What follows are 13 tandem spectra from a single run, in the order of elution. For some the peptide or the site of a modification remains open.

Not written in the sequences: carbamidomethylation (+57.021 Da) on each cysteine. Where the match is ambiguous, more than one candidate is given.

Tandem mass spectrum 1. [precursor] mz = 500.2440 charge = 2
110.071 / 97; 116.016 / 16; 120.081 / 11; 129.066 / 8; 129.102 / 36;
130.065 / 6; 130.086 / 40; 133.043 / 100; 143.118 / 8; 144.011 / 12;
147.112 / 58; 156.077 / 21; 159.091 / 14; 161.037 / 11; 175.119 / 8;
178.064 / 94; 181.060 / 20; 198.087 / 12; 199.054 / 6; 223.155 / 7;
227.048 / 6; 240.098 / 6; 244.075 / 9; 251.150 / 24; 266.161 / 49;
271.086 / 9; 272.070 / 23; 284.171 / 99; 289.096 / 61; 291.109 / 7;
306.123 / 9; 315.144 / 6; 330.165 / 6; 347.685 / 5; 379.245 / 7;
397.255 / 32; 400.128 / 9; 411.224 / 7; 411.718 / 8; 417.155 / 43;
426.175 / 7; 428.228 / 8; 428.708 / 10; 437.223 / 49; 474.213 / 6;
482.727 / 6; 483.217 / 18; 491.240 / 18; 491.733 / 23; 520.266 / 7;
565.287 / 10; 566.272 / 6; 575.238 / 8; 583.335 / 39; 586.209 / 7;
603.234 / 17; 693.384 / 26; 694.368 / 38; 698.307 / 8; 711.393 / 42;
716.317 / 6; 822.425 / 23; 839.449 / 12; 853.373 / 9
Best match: CQQWLHK
Reliability: 0.99
Other possibilities: none in contention
Matched peaks: 110.071 (Imm-H); 129.102 (y1-H2O+); 130.086 (y1-NH3+); 133.043 (a1+); 147.112 (y1+); 159.091 (Imm-W); 223.155 (internal LH-CO); 251.150 (internal LH); 266.161 (y2-H2O+); 271.086 (b2-H2O+); 272.070 (b2-NH3+); 284.171 (y2+); 289.096 (b2+); 315.144 (internal QW); 347.685 (y5-NH3++); 379.245 (y3-H2O+); 397.255 (y3+); 400.128 (b3-NH3+); 411.718 (y6-NH3++); 417.155 (b3+); 428.228 (internal QWL); 491.240 (prec-H2O++); 491.733 (prec-NH3++); 565.287 (internal QWLH); 575.238 (a4+); 583.335 (y4+); 586.209 (b4-NH3+); 603.234 (b4+); 694.368 (y5-NH3+); 698.307 (b5-H2O+); 711.393 (y5+); 716.317 (b5+); 822.425 (y6-NH3+); 839.449 (y6+); 853.373 (b6+)

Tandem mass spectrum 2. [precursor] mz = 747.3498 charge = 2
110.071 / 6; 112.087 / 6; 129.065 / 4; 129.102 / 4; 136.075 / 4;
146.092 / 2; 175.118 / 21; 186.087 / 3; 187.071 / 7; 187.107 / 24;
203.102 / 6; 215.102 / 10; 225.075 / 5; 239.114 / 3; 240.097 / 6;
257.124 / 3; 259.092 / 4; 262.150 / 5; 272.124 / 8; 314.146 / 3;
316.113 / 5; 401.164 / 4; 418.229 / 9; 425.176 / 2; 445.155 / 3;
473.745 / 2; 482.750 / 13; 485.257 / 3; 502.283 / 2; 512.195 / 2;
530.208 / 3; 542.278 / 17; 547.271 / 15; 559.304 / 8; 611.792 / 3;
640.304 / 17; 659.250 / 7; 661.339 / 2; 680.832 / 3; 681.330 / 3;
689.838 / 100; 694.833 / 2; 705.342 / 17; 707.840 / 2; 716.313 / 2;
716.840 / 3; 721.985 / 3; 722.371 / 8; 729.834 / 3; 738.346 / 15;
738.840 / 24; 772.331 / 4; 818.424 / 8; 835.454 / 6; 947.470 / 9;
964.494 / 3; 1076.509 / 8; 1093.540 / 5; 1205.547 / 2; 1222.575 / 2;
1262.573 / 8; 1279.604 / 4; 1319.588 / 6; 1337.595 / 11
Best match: DVGEEELYGGGGRR
Reliability: 0.75
Other possibilities: none in contention
Matched peaks: 112.087 (Imm-R-NH3); 136.075 (Imm-Y); 175.118 (y1+); 187.071 (internal GE); 187.107 (a2+); 215.102 (b2+); 259.092 (internal EE); 272.124 (b3+); 316.113 (internal GEE); 401.164 (b4+); 418.229 (y8++); 445.155 (internal GEEE); 473.745 (y9-H2O++); 482.750 (y9++); 485.257 (y5-NH3+); 502.283 (y5+); 512.195 (b5-H2O+); 530.208 (b5+); 542.278 (y6-NH3+); 547.271 (y10++); 559.304 (y6+); 611.792 (y11++); 640.304 (y12++); 659.250 (b6+); 680.832 (y13-H2O++); 681.330 (y13-NH3++); 689.838 (y13++); 705.342 (y7-NH3+); 722.371 (y7+); 738.346 (prec-H2O++); 738.840 (prec-NH3++); 772.331 (b7+); 818.424 (y8-NH3+); 835.454 (y8+); 947.470 (y9-NH3+); 964.494 (y9+); 1076.509 (y10-NH3+); 1093.540 (y10+); 1205.547 (y11-NH3+); 1222.575 (y11+); 1262.573 (y12-NH3+); 1279.604 (y12+); 1319.588 (b13+)

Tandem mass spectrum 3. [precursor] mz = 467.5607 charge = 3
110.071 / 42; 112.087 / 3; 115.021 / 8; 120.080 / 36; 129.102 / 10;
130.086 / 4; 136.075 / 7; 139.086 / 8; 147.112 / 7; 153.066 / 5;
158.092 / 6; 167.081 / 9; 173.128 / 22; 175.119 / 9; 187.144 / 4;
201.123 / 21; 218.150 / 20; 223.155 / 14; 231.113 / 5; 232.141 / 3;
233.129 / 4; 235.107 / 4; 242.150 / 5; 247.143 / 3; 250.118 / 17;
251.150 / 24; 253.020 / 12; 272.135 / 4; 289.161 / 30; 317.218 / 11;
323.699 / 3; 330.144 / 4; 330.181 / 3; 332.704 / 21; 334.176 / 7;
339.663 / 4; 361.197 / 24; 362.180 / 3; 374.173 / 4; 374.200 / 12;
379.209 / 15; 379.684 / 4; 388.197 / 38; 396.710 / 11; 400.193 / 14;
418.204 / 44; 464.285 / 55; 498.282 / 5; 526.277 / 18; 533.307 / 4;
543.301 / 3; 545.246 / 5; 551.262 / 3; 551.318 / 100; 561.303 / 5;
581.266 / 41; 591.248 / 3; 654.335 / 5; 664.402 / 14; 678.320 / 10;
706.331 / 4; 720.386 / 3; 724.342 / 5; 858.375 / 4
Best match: HLQFQS(-18.01)PYEGGR
Reliability: 0.90
Other possibilities: none in contention
Matched peaks: 110.071 (Imm-H); 112.087 (Imm-R-NH3); 120.080 (Imm-F); 136.075 (Imm-Y); 139.086 (internal S(-18.01)P-CO); 158.092 (y1-NH3+); 167.081 (internal S(-18.01)P); 175.119 (y1+); 223.155 (a2+); 232.141 (y2+); 242.150 (internal LQ); 251.150 (b2+); 272.135 (y3-NH3+); 289.161 (y3+); 330.144 (internal S(-18.01)PY); 339.663 (y6++); 361.197 (b3-H2O+); 362.180 (b6++); 374.173 (y7++); 379.209 (b3+); 400.193 (y4-H2O+); 418.204 (y4+); 498.282 (a4+); 526.277 (b4+); 581.266 (y5+); 654.335 (b5+); 678.320 (y6+); 706.331 (b6-NH3+); 858.375 (y8-NH3+)

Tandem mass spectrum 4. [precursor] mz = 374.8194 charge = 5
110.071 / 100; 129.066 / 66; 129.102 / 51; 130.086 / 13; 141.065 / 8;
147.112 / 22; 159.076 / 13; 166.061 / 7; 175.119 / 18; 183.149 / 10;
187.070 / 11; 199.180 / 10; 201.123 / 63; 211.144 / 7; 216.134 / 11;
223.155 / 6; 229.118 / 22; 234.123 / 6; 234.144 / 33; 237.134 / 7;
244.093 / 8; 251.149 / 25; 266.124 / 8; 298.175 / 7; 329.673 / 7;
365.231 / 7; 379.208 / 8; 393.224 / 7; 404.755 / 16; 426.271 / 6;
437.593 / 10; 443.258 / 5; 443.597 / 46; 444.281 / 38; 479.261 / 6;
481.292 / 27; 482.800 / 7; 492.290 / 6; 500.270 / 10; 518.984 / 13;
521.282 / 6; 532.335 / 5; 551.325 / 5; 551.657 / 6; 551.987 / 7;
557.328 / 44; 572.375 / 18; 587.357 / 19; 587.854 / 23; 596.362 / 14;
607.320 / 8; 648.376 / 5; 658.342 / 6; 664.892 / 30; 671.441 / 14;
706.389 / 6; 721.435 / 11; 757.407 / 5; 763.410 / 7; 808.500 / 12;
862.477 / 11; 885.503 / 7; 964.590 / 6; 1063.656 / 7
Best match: AGADILHQVGVHVKPISK via the M+1 peak
Reliability: 0.99
Other possibilities: none in contention
Matched peaks: 110.071 (Imm-H); 129.066 (b2+); 129.102 (y1-H2O+); 130.086 (y1-NH3+); 147.112 (y1+); 159.076 (internal AD-CO); 183.149 (internal PI-CO); 187.070 (internal AD); 201.123 (internal IS); 211.144 (internal PI); 216.134 (y2-H2O+); 223.155 (internal LH-CO); 229.118 (internal DI); 234.144 (y2+); 237.134 (internal VH); 244.093 (internal GAD); 251.149 (internal LH); 266.124 (internal HQ); 298.175 (internal PIS); 365.231 (internal HVK); 379.208 (internal LHQ); 393.224 (internal VGVH); 404.755 (y7++); 426.271 (y4-H2O+); 443.597 (y12+++); 444.281 (y4+); 479.261 (internal DILH); 481.292 (y13+++); 482.800 (y9++); 492.290 (internal ILHQ); 518.984 (y14+++); 532.335 (y10++); 557.328 (y15+++); 572.375 (y5+); 587.357 (y11-H2O++); 587.854 (y11-NH3++); 596.362 (y11++); 664.892 (y12++); 671.441 (y6+); 721.435 (y13++); 808.500 (y7+); 964.590 (y9+); 1063.656 (y10+)

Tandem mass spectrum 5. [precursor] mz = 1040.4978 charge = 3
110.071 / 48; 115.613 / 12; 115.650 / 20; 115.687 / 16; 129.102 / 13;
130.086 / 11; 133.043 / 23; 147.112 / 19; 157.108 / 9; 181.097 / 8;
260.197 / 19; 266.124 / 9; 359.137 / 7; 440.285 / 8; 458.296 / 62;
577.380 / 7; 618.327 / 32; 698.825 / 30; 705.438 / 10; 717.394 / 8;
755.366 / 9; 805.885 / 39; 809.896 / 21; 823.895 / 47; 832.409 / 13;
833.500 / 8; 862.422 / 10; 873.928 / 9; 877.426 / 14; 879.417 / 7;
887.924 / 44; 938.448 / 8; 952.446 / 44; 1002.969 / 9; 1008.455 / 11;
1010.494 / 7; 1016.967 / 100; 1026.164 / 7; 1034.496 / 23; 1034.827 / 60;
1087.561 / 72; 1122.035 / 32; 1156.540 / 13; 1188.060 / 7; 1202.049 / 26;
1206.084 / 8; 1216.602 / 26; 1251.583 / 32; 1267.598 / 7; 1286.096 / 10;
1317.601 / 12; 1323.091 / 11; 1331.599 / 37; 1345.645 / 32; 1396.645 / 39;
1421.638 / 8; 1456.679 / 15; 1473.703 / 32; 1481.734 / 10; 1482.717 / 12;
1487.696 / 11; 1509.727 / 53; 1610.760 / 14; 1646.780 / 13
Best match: RPPLLQQCCNELHQEEPLCVCPTLK
Reliability: 0.99
Other possibilities: none in contention
Matched peaks: 110.071 (Imm-H); 129.102 (y1-H2O+); 130.086 (y1-NH3+); 133.043 (Imm-C(cam)); 147.112 (y1+); 260.197 (y2+); 266.124 (internal HQ); 359.137 (internal CPT); 440.285 (y4-H2O+); 458.296 (y4+); 577.380 (b5+); 618.327 (y5+); 698.825 (b11++); 705.438 (b6+); 717.394 (y6+); 755.366 (b12++); 805.885 (y13++); 823.895 (b13++); 833.500 (b7+); 862.422 (y14++); 877.426 (y7+); 879.417 (b14-NH3++); 887.924 (b14++); 952.446 (b15++); 1008.455 (b16-NH3++); 1016.967 (b16++); 1034.496 (prec-H2O+++); 1034.827 (prec-NH3+++); 1087.561 (y9+); 1122.035 (b18++); 1202.049 (b19++); 1216.602 (y10+); 1251.583 (b20++); 1267.598 (b10+); 1323.091 (b21-NH3++); 1331.599 (b21++); 1345.645 (y11+); 1396.645 (b11+); 1421.638 (b23-H2O++); 1456.679 (y12-NH3+); 1473.703 (y12+); 1481.734 (a12+); 1509.727 (b12+); 1610.760 (y13+); 1646.780 (b13+)

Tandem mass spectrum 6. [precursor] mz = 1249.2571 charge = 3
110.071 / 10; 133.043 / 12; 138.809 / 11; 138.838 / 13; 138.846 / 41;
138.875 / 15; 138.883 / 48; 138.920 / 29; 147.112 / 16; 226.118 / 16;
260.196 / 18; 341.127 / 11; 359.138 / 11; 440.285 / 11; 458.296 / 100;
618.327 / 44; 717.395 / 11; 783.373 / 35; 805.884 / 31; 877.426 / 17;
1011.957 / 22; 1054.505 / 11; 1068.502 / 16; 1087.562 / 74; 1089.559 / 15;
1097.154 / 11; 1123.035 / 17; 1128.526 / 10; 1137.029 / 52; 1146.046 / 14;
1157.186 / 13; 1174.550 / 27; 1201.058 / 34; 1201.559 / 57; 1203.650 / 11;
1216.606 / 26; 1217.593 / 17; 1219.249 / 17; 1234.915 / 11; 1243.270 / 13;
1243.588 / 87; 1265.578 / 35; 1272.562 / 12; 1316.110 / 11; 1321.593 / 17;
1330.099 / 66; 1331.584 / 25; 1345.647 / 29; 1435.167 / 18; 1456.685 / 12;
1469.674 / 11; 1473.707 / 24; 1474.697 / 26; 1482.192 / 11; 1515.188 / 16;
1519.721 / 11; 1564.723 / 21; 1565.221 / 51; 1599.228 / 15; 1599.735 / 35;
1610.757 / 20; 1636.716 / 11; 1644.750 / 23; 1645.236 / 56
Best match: SQ(+0.98)GPQQRPPLLQQCCNELHQEEPLCVCPTLK
Reliability: 0.45
Other possibilities: SQGPQ(+0.98)QRPPLLQQCCNELHQEEPLCVCPTLK (0.20); SQGPQQ(+0.98)RPPLLQQCCNELHQEEPLCVCPTLK (0.20)
The doubt is over which residue is modified.
Matched peaks (first sequence): 110.071 (Imm-H); 133.043 (Imm-C(cam)); 147.112 (y1+); 226.118 (internal PQ); 260.196 (y2+); 341.127 (internal CPT-H2O); 359.138 (internal CPT); 440.285 (y4-H2O+); 458.296 (y4+); 618.327 (y5+); 717.395 (y6+); 783.373 (b7+); 805.884 (y13++); 877.426 (y7+); 1011.957 (b17++); 1068.502 (b18++); 1087.562 (y9+); 1128.526 (b19-NH3++); 1137.029 (b19++); 1201.058 (b20++); 1201.559 (b20++ 13C); 1203.650 (b11+); 1216.606 (y10+); 1243.588 (prec-NH3+++); 1265.578 (b21++); 1321.593 (b22-NH3++); 1330.099 (b22++); 1345.647 (y11+); 1435.167 (b24++); 1456.685 (y12-NH3+); 1473.707 (y12+); 1482.192 (y24++); 1515.188 (b25++); 1564.723 (b26++); 1565.221 (b26++ 13C); 1610.757 (y13+)

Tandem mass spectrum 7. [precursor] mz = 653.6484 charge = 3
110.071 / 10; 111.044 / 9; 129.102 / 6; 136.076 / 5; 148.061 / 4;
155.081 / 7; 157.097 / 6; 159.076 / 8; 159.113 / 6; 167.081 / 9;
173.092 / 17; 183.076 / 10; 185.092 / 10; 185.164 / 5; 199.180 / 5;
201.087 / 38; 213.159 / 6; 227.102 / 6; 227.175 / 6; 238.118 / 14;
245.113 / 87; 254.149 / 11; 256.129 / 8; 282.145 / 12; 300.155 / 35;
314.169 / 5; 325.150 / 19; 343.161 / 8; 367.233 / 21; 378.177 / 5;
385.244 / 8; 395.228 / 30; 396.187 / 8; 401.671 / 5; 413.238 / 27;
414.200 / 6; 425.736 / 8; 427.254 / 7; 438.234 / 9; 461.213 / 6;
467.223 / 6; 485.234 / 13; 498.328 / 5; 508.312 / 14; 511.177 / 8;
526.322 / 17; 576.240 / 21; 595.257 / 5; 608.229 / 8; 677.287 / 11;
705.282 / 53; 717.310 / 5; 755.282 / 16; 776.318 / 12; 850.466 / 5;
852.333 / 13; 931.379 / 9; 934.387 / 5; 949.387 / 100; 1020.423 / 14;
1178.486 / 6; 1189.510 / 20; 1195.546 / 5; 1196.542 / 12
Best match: EAVILPSASAAPPHEDEPE
Reliability: 0.99
Other possibilities: none in contention
Matched peaks: 110.071 (Imm-H); 148.061 (y1+); 157.097 (internal PS-CO); 159.076 (internal SA); 167.081 (internal PS-H2O); 173.092 (a2+); 183.076 (b2-H2O+); 185.092 (internal PS); 185.164 (internal VI-CO); 199.180 (internal IL-CO); 201.087 (b2+); 213.159 (internal VI); 227.102 (y2-H2O+); 227.175 (internal IL); 238.118 (internal PSA-H2O); 245.113 (y2+); 256.129 (internal PSA); 282.145 (b3-H2O+); 300.155 (b3+); 343.161 (internal PSAS); 385.244 (a4+); 395.228 (b4-H2O+); 413.238 (b4+); 414.200 (internal PSASA); 461.213 (internal PPHE); 485.234 (internal PSASAA); 498.328 (a5+); 508.312 (b5-H2O+); 511.177 (internal HEDE); 526.322 (b5+); 576.240 (internal PPHED); 608.229 (internal PHEDE); 705.282 (internal PPHEDE); 717.310 (y14++); 755.282 (y6+); 850.466 (b9-H2O+); 852.333 (y7+); 931.379 (y8-H2O+); 949.387 (y8+); 1020.423 (y9+); 1178.486 (y11+)

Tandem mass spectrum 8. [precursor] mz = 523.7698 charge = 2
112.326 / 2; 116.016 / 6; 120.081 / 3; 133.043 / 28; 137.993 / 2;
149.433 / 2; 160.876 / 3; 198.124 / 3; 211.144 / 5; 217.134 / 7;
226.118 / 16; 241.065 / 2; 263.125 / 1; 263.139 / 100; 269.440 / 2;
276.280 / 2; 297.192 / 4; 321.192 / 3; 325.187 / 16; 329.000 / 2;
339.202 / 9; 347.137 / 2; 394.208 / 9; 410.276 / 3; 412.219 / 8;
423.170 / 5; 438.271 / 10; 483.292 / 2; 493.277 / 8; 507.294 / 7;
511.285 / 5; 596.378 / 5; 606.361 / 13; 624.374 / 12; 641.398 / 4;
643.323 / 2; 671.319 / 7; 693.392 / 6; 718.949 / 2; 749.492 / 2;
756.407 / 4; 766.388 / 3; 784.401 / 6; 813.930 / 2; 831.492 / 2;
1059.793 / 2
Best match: IPQVSVCPF
Reliability: 0.99
Other possibilities: none in contention
Matched peaks: 120.081 (Imm-F); 133.043 (Imm-C(cam)); 198.124 (internal PQ-CO); 211.144 (b2+); 226.118 (internal PQ); 263.139 (y2+); 321.192 (b3-H2O+); 325.187 (internal PQV); 339.202 (b3+); 347.137 (internal SVC); 410.276 (a4+); 412.219 (internal PQVS); 423.170 (y3+); 438.271 (b4+); 507.294 (b5-H2O+); 511.285 (internal PQVSV); 596.378 (a6+); 606.361 (b6-H2O+); 624.374 (b6+); 671.319 (internal PQVSVC); 756.407 (a7+); 766.388 (b7-H2O+); 784.401 (b7+)

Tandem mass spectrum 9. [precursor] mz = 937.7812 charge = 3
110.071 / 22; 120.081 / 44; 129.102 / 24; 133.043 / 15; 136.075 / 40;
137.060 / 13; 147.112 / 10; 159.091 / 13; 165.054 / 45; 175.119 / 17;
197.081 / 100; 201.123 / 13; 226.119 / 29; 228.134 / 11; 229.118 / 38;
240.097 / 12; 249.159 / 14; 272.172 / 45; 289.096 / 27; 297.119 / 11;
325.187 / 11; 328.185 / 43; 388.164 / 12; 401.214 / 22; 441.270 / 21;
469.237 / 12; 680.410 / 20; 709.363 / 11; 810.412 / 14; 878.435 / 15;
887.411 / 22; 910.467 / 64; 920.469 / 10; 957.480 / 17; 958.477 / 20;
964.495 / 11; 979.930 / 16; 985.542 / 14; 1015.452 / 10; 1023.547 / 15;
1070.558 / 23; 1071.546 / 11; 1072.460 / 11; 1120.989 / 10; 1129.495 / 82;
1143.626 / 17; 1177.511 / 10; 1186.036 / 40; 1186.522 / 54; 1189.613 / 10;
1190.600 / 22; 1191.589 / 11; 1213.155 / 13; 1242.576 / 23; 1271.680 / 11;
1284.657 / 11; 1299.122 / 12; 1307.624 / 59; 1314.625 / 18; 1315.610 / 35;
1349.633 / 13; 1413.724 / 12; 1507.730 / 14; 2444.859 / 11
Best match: IDVLINNAVEQYESNSIEEIDEPR, carrying a sodium ion in place of a proton (+21.982 Da) at an undetermined site
Reliability: 0.90
Other possibilities: none in contention
Matched peaks: 136.075 (Imm-Y); 175.119 (y1+); 201.123 (a2+); 229.118 (b2+); 272.172 (y2+); 328.185 (b3+); 401.214 (y3+); 441.270 (b4+); 887.411 (y7+); 979.930 (y16++); 1015.452 (y17++); 1120.989 (y19-NH3++); 1129.495 (y19++); 1186.036 (y20++); 1242.576 (y21++); 1349.633 (y23++)

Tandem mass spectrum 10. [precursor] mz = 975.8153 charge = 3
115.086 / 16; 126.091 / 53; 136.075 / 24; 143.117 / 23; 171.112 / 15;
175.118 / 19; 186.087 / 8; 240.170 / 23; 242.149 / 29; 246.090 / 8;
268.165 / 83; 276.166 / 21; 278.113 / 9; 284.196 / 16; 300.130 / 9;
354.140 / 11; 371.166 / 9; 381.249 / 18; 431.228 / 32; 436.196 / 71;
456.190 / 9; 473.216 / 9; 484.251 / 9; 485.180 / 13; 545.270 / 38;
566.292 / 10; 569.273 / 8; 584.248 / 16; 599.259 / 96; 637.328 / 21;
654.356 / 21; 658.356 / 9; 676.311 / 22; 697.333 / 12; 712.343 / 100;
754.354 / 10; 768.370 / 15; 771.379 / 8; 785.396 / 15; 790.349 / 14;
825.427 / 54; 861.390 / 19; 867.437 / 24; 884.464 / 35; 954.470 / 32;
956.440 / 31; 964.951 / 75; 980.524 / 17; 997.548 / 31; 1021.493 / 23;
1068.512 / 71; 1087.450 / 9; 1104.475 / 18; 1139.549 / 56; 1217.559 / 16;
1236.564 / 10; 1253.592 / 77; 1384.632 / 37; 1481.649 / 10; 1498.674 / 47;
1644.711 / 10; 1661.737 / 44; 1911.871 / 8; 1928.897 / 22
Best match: GIIQGNAMVLPK(+42.01)YNMNANEILYCTR
Reliability: 0.90
Other possibilities: none in contention
Matched peaks: 126.091 (Imm-K(ac)-NH3); 136.075 (Imm-Y); 143.117 (a2+); 171.112 (b2+); 175.118 (y1+); 186.087 (internal QG); 240.170 (internal PK(+42.01)-CO); 242.149 (internal IQ); 246.090 (internal NM); 268.165 (internal PK(+42.01)); 276.166 (y2+); 278.113 (internal YN); 284.196 (b3+); 300.130 (y4++); 371.166 (internal QGNA); 381.249 (internal LPK(+42.01)); 431.228 (internal PK(+42.01)Y); 436.196 (y3+); 545.270 (internal PK(+42.01)YN); 566.292 (b6-NH3+); 599.259 (y4+); 637.328 (b7-NH3+); 654.356 (b7+); 676.311 (internal PK(+42.01)YNM); 712.343 (y5+); 768.370 (b8-NH3+); 785.396 (b8+); 790.349 (internal PK(+42.01)YNMN); 825.427 (y6+); 867.437 (b9-NH3+); 884.464 (b9+); 954.470 (y7+); 956.440 (y15-NH3++); 964.951 (y15++); 980.524 (b10-NH3+); 997.548 (b10+); 1021.493 (y16++); 1068.512 (y8+); 1139.549 (y9+); 1236.564 (y10-NH3+); 1253.592 (y10+); 1384.632 (y11+); 1481.649 (y12-NH3+); 1498.674 (y12+); 1644.711 (y13-NH3+); 1661.737 (y13+); 1911.871 (y15-NH3+); 1928.897 (y15+)

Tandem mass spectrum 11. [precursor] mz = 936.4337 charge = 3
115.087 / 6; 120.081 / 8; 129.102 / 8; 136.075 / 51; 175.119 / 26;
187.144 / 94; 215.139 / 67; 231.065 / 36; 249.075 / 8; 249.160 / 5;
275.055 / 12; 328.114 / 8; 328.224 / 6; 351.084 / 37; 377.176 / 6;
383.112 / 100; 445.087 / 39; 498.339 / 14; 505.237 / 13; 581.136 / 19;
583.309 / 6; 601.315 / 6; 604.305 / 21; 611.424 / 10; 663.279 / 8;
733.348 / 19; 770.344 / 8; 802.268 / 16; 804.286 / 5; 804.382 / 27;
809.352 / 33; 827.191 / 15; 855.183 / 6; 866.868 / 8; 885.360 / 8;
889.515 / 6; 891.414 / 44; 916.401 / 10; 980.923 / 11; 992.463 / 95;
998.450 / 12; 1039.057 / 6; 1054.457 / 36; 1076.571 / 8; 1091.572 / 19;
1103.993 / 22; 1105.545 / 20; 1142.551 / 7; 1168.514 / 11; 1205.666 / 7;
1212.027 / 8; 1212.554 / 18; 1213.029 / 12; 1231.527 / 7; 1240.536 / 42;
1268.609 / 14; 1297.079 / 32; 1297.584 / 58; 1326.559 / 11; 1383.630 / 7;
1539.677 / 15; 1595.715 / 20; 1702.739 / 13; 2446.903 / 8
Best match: TLLGSEVFEVDPDDYITSAEVQSDR with a sodium ion in place of a proton (+21.982 Da); the site is not settled
Reliability: 0.90
Other possibilities: none in contention
Matched peaks: 120.081 (Imm-F); 136.075 (Imm-Y); 175.119 (y1+); 187.144 (a2+); 215.139 (b2+); 328.114 (internal PDD); 328.224 (b3+); 377.176 (y3+); 505.237 (y4+); 583.309 (b6-H2O+); 601.315 (b6+); 604.305 (y5+); 733.348 (y6+); 804.382 (y7+); 866.868 (y15++); 891.414 (y8+); 916.401 (y16++); 980.923 (y17++); 992.463 (y9+); 1054.457 (y18++); 1103.993 (y19++); 1105.545 (y10+); 1168.514 (y20++); 1212.027 (y21++); 1231.527 (y22-H2O++); 1240.536 (y22++); 1268.609 (y11+); 1297.079 (y23++); 1297.584 (y23++ 13C); 1383.630 (y12+); 1539.677 (b14+); 1595.715 (y14+); 1702.739 (b15+)

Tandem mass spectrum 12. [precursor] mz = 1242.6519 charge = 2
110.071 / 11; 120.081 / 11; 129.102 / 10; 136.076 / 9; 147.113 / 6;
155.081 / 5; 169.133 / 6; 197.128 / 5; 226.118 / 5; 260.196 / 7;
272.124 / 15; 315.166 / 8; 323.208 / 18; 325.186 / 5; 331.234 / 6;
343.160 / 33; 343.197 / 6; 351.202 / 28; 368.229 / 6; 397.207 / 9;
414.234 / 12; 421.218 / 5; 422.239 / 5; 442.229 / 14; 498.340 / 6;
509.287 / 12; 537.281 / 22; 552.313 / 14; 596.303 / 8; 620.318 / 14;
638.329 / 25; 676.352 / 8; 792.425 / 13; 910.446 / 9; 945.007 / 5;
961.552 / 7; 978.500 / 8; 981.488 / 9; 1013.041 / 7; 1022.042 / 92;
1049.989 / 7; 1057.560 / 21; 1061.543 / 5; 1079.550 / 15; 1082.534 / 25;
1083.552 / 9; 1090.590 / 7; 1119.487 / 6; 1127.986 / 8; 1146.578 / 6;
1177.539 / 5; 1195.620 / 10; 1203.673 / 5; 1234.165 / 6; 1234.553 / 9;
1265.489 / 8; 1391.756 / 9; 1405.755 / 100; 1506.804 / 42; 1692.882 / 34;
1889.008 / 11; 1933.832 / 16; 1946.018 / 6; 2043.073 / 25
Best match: VN(+0.98)GVAPGPVWTPLITASFSEEAIK
Reliability: 0.95
Other possibilities: none in contention
Matched peaks: 120.081 (Imm-F); 129.102 (y1-H2O+); 147.113 (y1+); 155.081 (internal PG); 169.133 (internal PV-CO); 197.128 (internal PV); 226.118 (internal APG); 260.196 (y2+); 272.124 (b3+); 325.186 (internal GVAP); 331.234 (y3+); 343.160 (internal N(+0.98)GVA); 351.202 (internal PGPV); 414.234 (a5+); 442.229 (b5+); 537.281 (internal PGPVW); 596.303 (b7+); 638.329 (internal PGPVWT); 676.352 (y6+); 792.425 (b9+); 910.446 (y8+); 945.007 (y17++); 978.500 (b10+); 981.488 (y9+); 1013.041 (y19-H2O++); 1022.042 (y19++); 1057.560 (y20++); 1061.543 (b11-H2O+); 1079.550 (b11+); 1082.534 (y10+); 1195.620 (y11+); 1405.755 (y13+); 1506.804 (y14+); 1692.882 (y15+); 1889.008 (y17+); 1946.018 (y18+); 2043.073 (y19+)

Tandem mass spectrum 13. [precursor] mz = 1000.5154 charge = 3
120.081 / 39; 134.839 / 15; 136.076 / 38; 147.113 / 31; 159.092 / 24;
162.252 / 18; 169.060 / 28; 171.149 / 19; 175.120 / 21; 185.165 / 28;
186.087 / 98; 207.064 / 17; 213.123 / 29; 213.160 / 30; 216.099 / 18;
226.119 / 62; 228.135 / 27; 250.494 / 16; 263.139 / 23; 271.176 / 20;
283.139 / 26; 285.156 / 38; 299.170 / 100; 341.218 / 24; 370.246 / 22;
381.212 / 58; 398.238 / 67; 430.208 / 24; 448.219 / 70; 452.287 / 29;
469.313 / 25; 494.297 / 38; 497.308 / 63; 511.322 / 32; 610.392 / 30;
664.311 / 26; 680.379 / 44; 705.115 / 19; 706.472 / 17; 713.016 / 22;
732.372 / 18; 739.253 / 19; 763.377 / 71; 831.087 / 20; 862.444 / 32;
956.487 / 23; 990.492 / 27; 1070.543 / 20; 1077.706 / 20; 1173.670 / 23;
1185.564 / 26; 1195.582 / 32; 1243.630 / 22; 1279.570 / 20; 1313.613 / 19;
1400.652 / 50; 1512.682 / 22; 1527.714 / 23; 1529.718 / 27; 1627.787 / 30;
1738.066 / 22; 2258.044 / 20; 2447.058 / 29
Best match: GQLVVIPQGFAYVVQSQN(+0.98)NFEWISFK
Reliability: 0.80
Other possibilities: GQLVVIPQGFAYVVQSQNN(+0.98)FEWISFK (0.15)
The doubt is over which residue is modified.
Matched peaks (first sequence): 120.081 (Imm-F); 136.076 (Imm-Y); 147.113 (y1+); 159.092 (Imm-W); 169.060 (b2-NH3+); 185.165 (internal LV-CO); 186.087 (b2+); 213.160 (internal LV); 216.099 (internal QS); 226.119 (internal PQ); 228.135 (internal VQ); 263.139 (internal YV); 271.176 (a3+); 283.139 (internal PQG); 299.170 (b3+); 341.218 (internal QLV); 370.246 (a4+); 381.212 (y3+); 398.238 (b4+); 430.208 (internal PQGF); 469.313 (a5+); 494.297 (y4+); 497.308 (b5+); 610.392 (b6+); 664.311 (internal PQGFAY); 680.379 (y5+); 956.487 (y7+); 1070.543 (y8+); 1185.564 (y9+); 1195.582 (y20++); 1313.613 (y10+); 1400.652 (y11+); 1627.787 (y13+)

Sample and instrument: The digest was prepared with trypsin. MS instrument: Orbitrap Exploris 480 | fragmentation: HCD.